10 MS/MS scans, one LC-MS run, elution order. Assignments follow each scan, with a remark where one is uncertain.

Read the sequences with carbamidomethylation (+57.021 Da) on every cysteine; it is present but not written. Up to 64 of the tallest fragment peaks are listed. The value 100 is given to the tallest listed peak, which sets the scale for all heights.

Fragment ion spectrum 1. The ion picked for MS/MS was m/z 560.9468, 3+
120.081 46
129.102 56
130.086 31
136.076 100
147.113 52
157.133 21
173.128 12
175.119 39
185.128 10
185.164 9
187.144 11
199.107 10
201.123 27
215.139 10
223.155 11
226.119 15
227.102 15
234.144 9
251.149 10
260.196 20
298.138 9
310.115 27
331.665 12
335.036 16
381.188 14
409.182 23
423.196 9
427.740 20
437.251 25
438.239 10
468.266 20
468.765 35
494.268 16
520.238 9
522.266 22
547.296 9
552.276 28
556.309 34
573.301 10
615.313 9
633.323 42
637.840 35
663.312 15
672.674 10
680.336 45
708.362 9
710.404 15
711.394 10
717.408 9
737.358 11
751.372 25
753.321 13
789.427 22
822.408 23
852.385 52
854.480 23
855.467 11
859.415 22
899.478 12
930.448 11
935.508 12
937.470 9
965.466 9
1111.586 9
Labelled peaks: y1 +R 175.119, y3 +YV 437.251, y4 +N[+0.9840] 552.276, y5 +Q 680.336, y6 +A 751.372, y7 +A 822.408, b4 520.238, b5 +L 633.323, b7 +PE 859.415, b8 +A 930.448, y5-NH3 663.312, b5-H2O 615.313, PEA internal 298.138, imm F 120.081, imm Y 136.076
Matches:
1) KFEDLPEAAQN[+0.9840]YVR (confident)
Mods: deamidation on N11
Theoretical neutral mass: 1679.8155 Da
Precursor mass error: +1.8 ppm
Intensity explained: 34%
Cleavages seen: 8 of 13

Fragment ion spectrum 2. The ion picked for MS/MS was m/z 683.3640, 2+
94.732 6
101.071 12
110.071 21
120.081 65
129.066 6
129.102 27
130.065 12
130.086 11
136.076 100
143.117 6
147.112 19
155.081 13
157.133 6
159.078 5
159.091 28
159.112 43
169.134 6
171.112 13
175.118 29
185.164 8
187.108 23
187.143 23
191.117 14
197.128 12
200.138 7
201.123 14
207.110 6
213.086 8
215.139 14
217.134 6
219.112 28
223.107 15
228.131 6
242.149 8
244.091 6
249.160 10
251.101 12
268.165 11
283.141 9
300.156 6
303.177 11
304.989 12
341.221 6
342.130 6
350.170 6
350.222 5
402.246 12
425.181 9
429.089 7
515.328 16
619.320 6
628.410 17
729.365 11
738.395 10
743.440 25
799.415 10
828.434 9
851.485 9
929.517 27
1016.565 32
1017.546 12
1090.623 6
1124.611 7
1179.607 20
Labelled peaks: nothing assigned
Matches: unknown

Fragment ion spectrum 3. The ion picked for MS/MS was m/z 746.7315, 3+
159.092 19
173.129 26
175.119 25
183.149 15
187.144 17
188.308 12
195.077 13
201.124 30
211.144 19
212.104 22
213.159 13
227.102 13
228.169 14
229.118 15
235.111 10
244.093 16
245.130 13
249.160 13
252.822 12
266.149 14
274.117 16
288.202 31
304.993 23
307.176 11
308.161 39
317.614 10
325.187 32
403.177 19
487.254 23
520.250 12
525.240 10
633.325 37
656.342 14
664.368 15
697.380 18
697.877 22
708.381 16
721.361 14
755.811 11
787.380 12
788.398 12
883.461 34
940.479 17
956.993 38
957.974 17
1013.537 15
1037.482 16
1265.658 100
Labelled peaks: y5 664.368, y7 +FE 940.479, y10 +PEV 1265.658, y10^2 633.325, y11^2 +K 697.380, y14^2 +SWV 883.461, y15^2 +F 956.993, y16^2 +L 1013.537, y17^3 +P 708.381, b2 +NP 212.104, b3 +L 325.187, b2-NH3 195.077, b3-H2O 307.176, b3-NH3 308.161, PL-CO internal 183.149, EV-CO internal 201.124, PL internal 211.144, PE internal 227.102, VK internal 228.169, EV internal 229.118, SW internal 274.117, FSWV internal 520.250, imm W 159.092, y11^2 iso1 697.877
Matches:
1) NPLFSWVKPEVFERPTYK with an M+1 precursor (fairly confident)
Mods: none
Theoretical neutral mass: 2236.1681 Da
Intensity explained: 60%
Cleavages seen: 8 of 17

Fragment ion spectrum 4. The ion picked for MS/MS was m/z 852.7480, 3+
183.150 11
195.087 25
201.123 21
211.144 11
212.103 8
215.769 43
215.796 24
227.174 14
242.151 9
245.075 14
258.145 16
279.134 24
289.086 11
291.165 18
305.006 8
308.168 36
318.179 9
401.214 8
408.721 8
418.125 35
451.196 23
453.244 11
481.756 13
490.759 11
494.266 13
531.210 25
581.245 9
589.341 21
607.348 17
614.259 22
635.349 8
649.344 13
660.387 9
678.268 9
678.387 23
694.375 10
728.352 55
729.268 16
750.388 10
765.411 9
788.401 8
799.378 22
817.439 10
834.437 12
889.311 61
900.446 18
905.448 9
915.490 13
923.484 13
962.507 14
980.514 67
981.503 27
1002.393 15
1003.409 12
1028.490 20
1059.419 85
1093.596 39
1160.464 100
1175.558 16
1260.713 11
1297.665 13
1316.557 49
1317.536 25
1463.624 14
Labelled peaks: y10 1160.464, y12 +GV 1316.557, y13 +F 1463.624, b2 +GH 195.087, b3 +I 308.168, b5 +VS 494.266, b6 +I 607.348, b7 +A 678.387, b8 +S 765.411, b10 +SA 923.484, b11 +G 980.514, b11^2 490.759, b12 +L 1093.596, b14 +FG 1297.665, b14^2 649.344, b6-H2O 589.341, b7-H2O 660.387, b9-H2O 834.437, b10-H2O^2 453.244, b11-H2O 962.507, b11-H2O^2 481.756, GLF internal 318.179
Matches:
1) GHIVSIASSAGLFGVAGLCDYCSSK (confident)
Mods: only the fixed ones
Theoretical neutral mass: 2555.2148 Da
Precursor mass error: +2.9 ppm
Intensity explained: 39%
Cleavages seen: 12 of 24
Peptide ends: one end was not made by the enzyme

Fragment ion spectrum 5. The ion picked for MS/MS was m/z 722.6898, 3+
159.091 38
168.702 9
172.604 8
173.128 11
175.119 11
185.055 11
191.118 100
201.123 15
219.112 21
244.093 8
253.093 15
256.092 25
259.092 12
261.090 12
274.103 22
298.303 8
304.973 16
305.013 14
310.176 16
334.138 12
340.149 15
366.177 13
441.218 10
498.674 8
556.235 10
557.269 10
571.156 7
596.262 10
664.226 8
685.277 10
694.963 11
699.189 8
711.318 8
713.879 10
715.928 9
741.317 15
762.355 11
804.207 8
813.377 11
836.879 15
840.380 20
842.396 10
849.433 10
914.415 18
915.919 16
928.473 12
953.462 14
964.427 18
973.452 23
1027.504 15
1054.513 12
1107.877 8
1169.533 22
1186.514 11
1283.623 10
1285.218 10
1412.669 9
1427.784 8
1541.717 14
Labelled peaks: y5 557.269, y8 +DIE 914.415, y9 +L 1027.504, b2 +HD 253.093, b3 +I 366.177, b6 +PYD 741.317, b7 +V 840.380, b8 +L 953.462, b16-NH3^2 973.452, TN[+0.9840]G-H2O internal 256.092, TN[+0.9840]G internal 274.103, imm W 159.091
Matches:
1) HDIPYDVLWLDIEHTN[+0.9840]GK (tentative)

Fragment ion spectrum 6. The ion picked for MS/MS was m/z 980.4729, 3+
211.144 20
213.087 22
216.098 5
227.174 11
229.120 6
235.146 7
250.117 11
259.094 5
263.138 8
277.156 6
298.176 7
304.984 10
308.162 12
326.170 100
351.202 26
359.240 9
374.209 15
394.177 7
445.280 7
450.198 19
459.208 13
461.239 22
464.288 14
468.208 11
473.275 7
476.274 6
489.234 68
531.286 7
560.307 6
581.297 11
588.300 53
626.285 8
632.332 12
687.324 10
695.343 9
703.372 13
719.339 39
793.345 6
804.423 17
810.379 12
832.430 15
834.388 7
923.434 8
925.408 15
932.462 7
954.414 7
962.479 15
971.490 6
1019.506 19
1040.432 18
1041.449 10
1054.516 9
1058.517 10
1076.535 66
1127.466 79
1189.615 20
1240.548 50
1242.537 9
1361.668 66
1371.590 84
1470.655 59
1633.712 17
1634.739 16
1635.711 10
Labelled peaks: y3 +ALR 359.240, y5 +GD 531.286, y6 +T 632.332, y7 +A 703.372, y8 +T 804.423, y9 +Q 932.462, y10 +S 1019.506, y11^2 +R 588.300, y4-NH3^2 229.120, y6-NH3^2 308.162, y19-H2O^2 1054.516, b3-NH3 326.170, b13-H2O 1470.655, b14-H2O 1633.712
Matches:
1) TLQEVN[+0.9840]QGVEEMEYLRSQTATGDALR (tentative)
2) TLQ[+0.9840]EVNQGVEEMEYLRSQTATGDALR (doubtful)
3) TLQEVNQ[+0.9840]GVEEMEYLRSQTATGDALR (doubtful)

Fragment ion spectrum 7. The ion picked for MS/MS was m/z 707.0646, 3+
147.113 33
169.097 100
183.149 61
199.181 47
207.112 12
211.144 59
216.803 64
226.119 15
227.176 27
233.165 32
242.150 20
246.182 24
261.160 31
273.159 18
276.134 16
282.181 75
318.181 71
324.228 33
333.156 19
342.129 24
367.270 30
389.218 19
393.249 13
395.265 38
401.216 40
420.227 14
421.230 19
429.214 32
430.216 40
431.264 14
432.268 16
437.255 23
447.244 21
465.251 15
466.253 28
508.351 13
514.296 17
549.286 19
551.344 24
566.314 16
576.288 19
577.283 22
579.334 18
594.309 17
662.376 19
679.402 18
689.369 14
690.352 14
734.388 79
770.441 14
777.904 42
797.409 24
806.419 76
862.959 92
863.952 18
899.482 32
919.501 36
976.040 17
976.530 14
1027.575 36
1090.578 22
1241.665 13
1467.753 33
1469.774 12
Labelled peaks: nothing assigned
Matches: unassigned

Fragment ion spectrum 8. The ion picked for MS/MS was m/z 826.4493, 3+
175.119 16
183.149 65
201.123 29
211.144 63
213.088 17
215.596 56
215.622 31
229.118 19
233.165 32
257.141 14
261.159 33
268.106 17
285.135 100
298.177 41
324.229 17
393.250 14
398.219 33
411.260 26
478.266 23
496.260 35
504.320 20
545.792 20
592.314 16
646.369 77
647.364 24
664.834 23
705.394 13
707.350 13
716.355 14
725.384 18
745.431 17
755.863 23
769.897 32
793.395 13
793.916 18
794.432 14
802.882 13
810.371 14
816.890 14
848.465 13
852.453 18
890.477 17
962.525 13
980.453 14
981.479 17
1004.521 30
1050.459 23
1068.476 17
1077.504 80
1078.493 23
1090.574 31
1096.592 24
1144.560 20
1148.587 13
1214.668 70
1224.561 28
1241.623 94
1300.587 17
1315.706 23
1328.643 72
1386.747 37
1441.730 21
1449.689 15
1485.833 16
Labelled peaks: y1 +R 175.119, y5 646.369, y7 +MI 890.477, y8 +N 1004.521, y10 +PL 1214.668, y11 +T 1315.706, y12 +A 1386.747, y13 +V 1485.833, y20^2 1096.592, b2 +FH 285.135, b3 +L 398.219, b9^2 496.260, b10 +V 1090.574, b10^2 545.792, b15^2 793.916, a2 257.141
Matches:
1) FHLGGQTIHVATPLNMIPVFQR with an M+1 precursor (fairly confident)
Mods: none
Theoretical neutral mass: 2475.3209 Da
Intensity explained: 31%
Cleavages seen: 10 of 21

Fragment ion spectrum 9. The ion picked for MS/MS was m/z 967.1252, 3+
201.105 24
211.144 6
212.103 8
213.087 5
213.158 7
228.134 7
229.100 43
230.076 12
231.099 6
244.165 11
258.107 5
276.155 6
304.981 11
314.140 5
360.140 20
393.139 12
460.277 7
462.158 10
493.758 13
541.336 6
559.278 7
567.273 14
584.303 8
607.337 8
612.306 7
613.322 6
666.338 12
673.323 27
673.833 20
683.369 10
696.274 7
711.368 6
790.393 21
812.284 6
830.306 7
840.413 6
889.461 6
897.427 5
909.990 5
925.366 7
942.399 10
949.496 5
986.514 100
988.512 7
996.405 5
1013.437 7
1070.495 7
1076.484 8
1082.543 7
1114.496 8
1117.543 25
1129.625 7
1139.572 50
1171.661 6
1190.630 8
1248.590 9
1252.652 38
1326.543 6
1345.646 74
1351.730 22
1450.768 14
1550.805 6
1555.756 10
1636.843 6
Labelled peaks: y2 +Q[+0.9840]K 276.155, y7 790.393, y8 +V 889.461, y9 +P 986.514, y9^2 493.758, y10 +M 1117.543, y10^2 559.278, y11 +M 1248.590, y12 +P 1345.646, y12^2 673.323, b2 +ND 230.076, b3 +Y 393.139, b7 942.399, b8 +A 1013.437, b9 +T 1114.496, b4-H2O 462.158, b6-NH3 812.284, b7-NH3 925.366, b8-NH3 996.405, b11-H2O 1326.543, PM-CO internal 201.105, PI internal 211.144, TE-H2O internal 213.087, PM internal 229.100, TE internal 231.099, EQ internal 258.107, PMM internal 360.140
Matches:
1) NDYSYWLATTEPIPMMPVSEQAVQ[+0.9840]K (fairly confident)
Mods: deamidation on Q24
Theoretical neutral mass: 2898.3456 Da
Precursor mass error: +2.8 ppm
Intensity explained: 56%
Cleavages seen: 12 of 24

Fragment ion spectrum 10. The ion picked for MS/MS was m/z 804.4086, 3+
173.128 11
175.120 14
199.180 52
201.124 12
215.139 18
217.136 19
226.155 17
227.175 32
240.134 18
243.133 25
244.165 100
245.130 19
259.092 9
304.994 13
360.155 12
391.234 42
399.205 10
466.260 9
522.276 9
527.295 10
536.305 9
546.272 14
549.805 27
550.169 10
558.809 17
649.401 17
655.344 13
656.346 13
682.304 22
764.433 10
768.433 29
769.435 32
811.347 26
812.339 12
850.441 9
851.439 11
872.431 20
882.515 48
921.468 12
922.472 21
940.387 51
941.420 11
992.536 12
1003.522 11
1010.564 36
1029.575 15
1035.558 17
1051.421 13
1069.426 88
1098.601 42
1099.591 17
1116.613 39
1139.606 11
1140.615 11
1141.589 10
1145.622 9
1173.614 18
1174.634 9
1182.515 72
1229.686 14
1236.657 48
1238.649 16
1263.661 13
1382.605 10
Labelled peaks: y2 +PK 244.165, y3 +F 391.234, y4 +M 522.276, y5 +C 682.304, y6 +E 811.347, y7 +E 940.387, y8 +E 1069.426, y9 +L 1182.515, b2 +LI 227.175, b7 769.435, b8 +I 882.515, b9 +F 1029.575, b10 +S 1116.613, b10^2 558.809, b11 +I 1229.686, y2-H2O 226.155, y8-H2O 1051.421, b10-H2O 1098.601, b10-NH3 1099.591, b10-H2O^2 549.805, a2 199.180, SI-CO internal 173.128, SI internal 201.124, IE-CO internal 215.139, IE internal 243.133, FP internal 245.130, EE internal 259.092, PMGI internal 399.205, PMGIF internal 546.272
Matches:
1) LIEKPMGIFSILEEECMFPK (confident)
Mods: only the fixed ones
Theoretical neutral mass: 2410.1986 Da
Precursor mass error: +2.2 ppm
Intensity explained: 63%
Cleavages seen: 13 of 19
Peptide ends: one end was not made by the enzyme

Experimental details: The digest was prepared with trypsin. For these measurements the instrument was Q Exactive HF-X and fragmentation was done by HCD.